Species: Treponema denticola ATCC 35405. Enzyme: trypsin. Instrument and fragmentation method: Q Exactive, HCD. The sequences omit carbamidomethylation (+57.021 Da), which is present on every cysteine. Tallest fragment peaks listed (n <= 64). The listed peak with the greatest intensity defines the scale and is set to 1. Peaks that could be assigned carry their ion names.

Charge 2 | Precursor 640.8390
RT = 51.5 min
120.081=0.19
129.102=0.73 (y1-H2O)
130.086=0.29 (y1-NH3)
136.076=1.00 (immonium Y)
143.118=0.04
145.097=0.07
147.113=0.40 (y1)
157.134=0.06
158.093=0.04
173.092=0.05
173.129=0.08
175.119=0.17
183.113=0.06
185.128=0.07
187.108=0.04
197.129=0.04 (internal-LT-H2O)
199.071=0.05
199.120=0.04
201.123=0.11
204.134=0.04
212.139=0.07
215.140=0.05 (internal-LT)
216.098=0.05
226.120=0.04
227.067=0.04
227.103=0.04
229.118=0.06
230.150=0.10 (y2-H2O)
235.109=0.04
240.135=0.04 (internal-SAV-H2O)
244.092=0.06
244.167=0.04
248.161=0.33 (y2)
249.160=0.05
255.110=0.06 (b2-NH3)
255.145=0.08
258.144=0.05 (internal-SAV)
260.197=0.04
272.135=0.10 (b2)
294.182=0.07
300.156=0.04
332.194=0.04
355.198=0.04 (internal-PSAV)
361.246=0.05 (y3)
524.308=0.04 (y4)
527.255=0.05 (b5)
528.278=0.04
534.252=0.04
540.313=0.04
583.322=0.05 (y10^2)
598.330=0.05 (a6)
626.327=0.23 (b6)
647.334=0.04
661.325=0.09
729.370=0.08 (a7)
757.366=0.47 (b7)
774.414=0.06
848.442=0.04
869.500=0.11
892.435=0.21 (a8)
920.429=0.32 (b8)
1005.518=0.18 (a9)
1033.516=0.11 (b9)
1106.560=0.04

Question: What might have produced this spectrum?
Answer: DRPSAVMYLTK (0.99)